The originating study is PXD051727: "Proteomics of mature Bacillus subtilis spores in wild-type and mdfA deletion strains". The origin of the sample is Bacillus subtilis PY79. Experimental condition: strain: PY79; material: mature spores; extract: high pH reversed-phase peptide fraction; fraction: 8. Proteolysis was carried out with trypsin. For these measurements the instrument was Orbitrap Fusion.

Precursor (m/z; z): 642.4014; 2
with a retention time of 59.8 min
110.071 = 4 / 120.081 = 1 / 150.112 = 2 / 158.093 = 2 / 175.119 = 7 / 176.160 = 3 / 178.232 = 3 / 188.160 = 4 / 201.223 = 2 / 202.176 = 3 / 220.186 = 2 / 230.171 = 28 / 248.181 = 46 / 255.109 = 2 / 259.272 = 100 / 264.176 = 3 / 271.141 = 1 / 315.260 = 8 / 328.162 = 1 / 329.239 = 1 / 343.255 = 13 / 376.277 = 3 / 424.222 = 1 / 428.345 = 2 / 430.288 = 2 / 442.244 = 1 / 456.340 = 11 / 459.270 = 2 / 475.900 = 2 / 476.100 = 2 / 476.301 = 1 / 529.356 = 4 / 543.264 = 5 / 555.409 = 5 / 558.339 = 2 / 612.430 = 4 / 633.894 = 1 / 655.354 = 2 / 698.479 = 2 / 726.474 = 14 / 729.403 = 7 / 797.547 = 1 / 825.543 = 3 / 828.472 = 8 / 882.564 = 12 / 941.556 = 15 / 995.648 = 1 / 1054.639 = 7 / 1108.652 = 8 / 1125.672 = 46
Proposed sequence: (tmt)-LLVGNVGINR (confidence 0.99)
Calculated monoisotopic mass: 1282.7924 Da; Backbone bonds with an ion: 9 of 9; Protein match: Cell wall hydrolase CwlJ (cwlJ, P42249); Position in protein: 31-40; Measured neutral mass: 1282.788 Da; Termini: one end was not made by the enzyme; Residues the ladder does not order: none
Labelled peaks:
110.071 = 4 "?" / 120.081 = 1 "?" / 150.112 = 2 "?" / 158.093 = 2 "y1-NH3" / 175.119 = 7 "y1" / 176.160 = 3 "?" / 178.232 = 3 "?" / 188.160 = 4 "?" / 201.223 = 2 "?" / 202.176 = 3 "?" / 220.186 = 2 "?" / 230.171 = 28 "whole tag" / 248.181 = 46 "?" / 255.109 = 2 "?" / 259.272 = 100 "?" / 264.176 = 3 "?" / 271.141 = 1 "int(VGN)" / 315.260 = 8 "a1" / 328.162 = 1 "int(GNVG)" / 329.239 = 1 "?" / 343.255 = 13 "b1" / 376.277 = 3 "?" / 424.222 = 1 "?" / 428.345 = 2 "a2" / 430.288 = 2 "?" / 442.244 = 1 "y4-NH3" / 456.340 = 11 "b2" / 459.270 = 2 "y4" / 475.900 = 2 "?" / 476.100 = 2 "?" / 476.301 = 1 "?" / 529.356 = 4 "?" / 543.264 = 5 "?" / 555.409 = 5 "b3" / 558.339 = 2 "y5" / 612.430 = 4 "b4" / 633.894 = 1 "parent-NH3 2+" / 655.354 = 2 "y6-NH3" / 698.479 = 2 "a5" / 726.474 = 14 "b5" / 729.403 = 7 "y7" / 797.547 = 1 "a6" / 825.543 = 3 "b6" / 828.472 = 8 "y8" / 882.564 = 12 "b7" / 941.556 = 15 "y9" / 995.648 = 1 "b8" / 1054.639 = 7 "?" / 1108.652 = 8 "?" / 1125.672 = 46 "?"